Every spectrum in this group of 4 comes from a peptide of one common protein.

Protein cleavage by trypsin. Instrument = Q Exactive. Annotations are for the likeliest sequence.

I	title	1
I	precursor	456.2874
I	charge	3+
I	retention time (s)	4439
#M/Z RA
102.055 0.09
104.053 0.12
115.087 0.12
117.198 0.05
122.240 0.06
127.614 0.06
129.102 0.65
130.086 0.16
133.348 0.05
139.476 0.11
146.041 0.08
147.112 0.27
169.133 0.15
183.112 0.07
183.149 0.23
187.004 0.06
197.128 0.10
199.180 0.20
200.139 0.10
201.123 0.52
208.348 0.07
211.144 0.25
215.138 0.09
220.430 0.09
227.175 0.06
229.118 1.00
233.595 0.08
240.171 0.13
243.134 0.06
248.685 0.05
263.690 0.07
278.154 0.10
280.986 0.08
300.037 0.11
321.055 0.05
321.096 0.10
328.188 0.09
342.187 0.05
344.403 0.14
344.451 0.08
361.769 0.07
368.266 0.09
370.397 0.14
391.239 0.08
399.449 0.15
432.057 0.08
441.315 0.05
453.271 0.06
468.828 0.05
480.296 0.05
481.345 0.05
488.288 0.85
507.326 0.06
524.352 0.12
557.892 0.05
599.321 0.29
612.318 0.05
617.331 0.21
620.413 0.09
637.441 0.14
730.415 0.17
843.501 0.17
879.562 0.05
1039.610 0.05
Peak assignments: y1+ = 147.112, y2+ = 278.154, y3+ = 391.239, y4+ = 488.288, y5+ = 617.331, y6+ = 730.415, y7+ = 843.501, y9+ = 1039.610, b2+ = 200.139, b5+ = 524.352, b6+ = 637.441, b8+ = 879.562, y1-H2O+ = 129.102, y1-NH3+ = 130.086, y5-H2O+ = 599.321, b2-NH3+ = 183.112, b5-NH3+ = 507.326, b6-NH3+ = 620.413, b9-NH3++ = 480.296, int(LLEP) = 453.271, imm E = 102.055, imm M = 104.053
Likeliest peptide: KAKPVLLEPIMK - 0.99

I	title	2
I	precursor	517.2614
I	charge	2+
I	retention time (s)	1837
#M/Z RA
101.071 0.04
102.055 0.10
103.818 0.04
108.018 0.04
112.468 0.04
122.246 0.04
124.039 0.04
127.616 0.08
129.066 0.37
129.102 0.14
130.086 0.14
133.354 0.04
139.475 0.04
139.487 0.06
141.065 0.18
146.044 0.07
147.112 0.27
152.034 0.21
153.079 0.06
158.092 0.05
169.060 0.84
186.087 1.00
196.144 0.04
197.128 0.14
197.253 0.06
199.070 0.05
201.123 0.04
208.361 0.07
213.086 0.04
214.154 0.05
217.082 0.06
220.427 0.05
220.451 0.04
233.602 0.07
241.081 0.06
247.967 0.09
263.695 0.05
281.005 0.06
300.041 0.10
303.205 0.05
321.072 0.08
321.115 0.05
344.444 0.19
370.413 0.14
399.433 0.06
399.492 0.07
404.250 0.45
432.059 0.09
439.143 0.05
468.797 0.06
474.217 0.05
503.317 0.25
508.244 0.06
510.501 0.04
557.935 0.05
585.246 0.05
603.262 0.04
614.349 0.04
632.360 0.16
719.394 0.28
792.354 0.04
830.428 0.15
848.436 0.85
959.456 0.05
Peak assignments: y1+ = 147.112, y3+ = 303.205, y4+ = 404.250, y5+ = 503.317, y6+ = 632.360, y7+ = 719.394, y8+ = 848.436, b2+ = 186.087, y1-H2O+ = 129.102, y1-NH3+ = 130.086, y6-H2O+ = 614.349, y8-H2O+ = 830.428, y9-NH3+ = 959.456, b2-NH3+ = 169.060, a2+ = 158.092, int(ES-H2O) = 199.070, int(VT) = 201.123, int(ES) = 217.082, imm Q = 101.071, imm E = 102.055
Likeliest peptide: GQESEVTGVK - 0.99

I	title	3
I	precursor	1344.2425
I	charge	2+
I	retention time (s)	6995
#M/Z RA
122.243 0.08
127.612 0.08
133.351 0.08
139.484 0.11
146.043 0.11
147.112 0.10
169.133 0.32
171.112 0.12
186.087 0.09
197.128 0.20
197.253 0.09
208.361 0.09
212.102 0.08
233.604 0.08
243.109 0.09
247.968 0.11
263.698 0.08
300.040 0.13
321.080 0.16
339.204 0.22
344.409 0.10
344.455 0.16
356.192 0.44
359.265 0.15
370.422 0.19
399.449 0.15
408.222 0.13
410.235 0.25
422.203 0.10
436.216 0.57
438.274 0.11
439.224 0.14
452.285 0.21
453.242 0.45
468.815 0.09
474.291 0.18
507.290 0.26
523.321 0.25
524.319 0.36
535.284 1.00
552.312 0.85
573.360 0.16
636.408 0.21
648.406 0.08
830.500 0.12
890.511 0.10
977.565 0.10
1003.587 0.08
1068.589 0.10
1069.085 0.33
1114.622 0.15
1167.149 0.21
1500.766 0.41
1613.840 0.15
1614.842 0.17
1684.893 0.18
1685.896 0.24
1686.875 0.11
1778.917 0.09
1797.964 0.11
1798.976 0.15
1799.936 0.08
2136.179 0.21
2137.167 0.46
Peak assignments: y1+ = 147.112, y3+ = 359.265, y4+ = 474.291, y5+ = 573.360, y8+ = 830.500, y9+ = 977.565, y10+ = 1114.622, y14+ = 1500.766, y15+ = 1613.840, y16+ = 1684.893, y17+ = 1797.964, y20+ = 2136.179, y20++ = 1068.589, b2+ = 171.112, b4+ = 356.192, b5+ = 453.242, b6+ = 552.312, b9+ = 890.511, b10+ = 1003.587, b5-NH3+ = 436.216, b6-NH3+ = 535.284, a6+ = 524.319, int(PV-CO) = 169.133, int(AN) = 186.087, int(PV) = 197.128, int(NP) = 212.102, int(GAN) = 243.109, int(PLQ) = 339.204, int(NPVP) = 408.222, int(PLQL) = 452.285, int(PLQLA) = 523.321, int(PLQLAI) = 636.408, int(PVPLQL) = 648.406, y15+ isotope = 1614.842, y16+ isotope = 1685.896, y17+ isotope = 1798.976, y20+ isotope = 2137.167
Likeliest peptide: LGANPVPLQLAIGAEEHFTGVVDLVK - 0.99

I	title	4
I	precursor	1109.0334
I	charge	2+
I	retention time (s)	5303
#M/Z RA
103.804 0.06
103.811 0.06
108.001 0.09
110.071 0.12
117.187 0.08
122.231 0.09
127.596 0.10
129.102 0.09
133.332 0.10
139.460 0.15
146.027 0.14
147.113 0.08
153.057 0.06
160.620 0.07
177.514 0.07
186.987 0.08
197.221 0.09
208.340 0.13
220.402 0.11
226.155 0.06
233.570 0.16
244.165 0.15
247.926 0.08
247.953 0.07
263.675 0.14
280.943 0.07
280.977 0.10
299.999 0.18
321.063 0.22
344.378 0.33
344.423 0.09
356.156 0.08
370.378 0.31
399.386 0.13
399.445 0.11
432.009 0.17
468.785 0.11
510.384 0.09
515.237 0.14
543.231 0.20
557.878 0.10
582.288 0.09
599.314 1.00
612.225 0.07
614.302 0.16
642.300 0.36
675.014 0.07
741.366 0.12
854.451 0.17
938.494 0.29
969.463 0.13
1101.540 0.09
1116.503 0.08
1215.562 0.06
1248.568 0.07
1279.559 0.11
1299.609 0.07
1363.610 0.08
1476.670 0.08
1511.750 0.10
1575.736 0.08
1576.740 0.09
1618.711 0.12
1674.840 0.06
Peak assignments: y1+ = 147.113, y2+ = 244.165, y6+ = 599.314, y9+ = 938.494, y10+ = 1101.540, y11+ = 1248.568, y12+ = 1363.610, y15+ = 1674.840, b5+ = 543.231, b6+ = 642.300, b7+ = 741.366, b8+ = 854.451, b9+ = 969.463, b10+ = 1116.503, b11+ = 1279.559, y1-H2O+ = 129.102, y2-H2O+ = 226.155, y6-NH3+ = 582.288, a5+ = 515.237, a6+ = 614.302, int(PGSN) = 356.156, imm H = 110.071
Likeliest peptide: GQYGHVVIDM[+15.9949]YPLEPGSNPK - 0.99

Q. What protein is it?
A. Elongation factor G (fusA, P0A6N0, Escherichia coli).

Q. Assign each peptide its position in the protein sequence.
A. LGANPVPLQLAIGAEEHFTGVVDLVK (162-187), GQYGHVVIDMYPLEPGSNPK (513-532), KAKPVLLEPIMK (607-618), GQESEVTGVK (644-653).

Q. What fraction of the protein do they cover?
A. The protein has 704 residues and they cover 68 of them (10%).